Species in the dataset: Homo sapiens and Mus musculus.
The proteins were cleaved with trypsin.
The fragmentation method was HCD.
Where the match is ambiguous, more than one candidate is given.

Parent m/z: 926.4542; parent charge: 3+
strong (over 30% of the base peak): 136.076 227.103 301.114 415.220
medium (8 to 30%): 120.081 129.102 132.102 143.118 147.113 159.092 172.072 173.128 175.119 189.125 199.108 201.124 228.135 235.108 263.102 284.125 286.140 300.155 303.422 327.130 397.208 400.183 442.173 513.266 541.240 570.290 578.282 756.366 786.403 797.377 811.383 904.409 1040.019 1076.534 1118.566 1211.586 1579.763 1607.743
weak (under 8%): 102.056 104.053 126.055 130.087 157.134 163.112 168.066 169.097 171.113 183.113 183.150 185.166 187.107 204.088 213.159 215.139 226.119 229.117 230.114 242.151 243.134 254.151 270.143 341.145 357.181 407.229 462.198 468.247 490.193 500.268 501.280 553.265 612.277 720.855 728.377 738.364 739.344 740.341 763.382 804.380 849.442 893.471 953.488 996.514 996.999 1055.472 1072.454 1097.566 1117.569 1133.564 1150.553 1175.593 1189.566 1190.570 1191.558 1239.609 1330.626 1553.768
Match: NGEVLGWPENQWRPPLPDNYPEGI
Certainty: near certain
Lower-ranked matches: none
Molecular formula: C127H181N33O38
Calculated monoisotopic mass: 2776.3245 Da
Precursor mass error: +5.8 ppm
Backbone bonds with an ion: 13 of 23
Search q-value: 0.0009
Measured neutral mass: 2776.341 Da
Termini: one end was not made by the enzyme
Assignments: 102.056: E immonium | 132.102: y1 | 136.076: Y immonium | 159.092: W immonium | 171.113: y2-H2O | 172.072: b2 | 189.125: y2 | 284.125: internal PEG | 286.140: internal GEV | 300.155: y3-H2O | 301.114: b3 | 327.130: internal PDN | 341.145: internal PEN | 397.208: y4-H2O | 400.183: b4 | 415.220: y4 | 490.193: internal PDNY | 513.266: b5 | 553.265: b6-NH3 | 570.290: b6 | 578.282: y5 | 728.377: a7 | 738.364: b7-H2O | 739.344: b7-NH3 | 756.366: b7 | 811.383: internal PENQWR | 904.409: y8 | 1189.566: y20(2+) | 1211.586: y11 | 1553.768: y13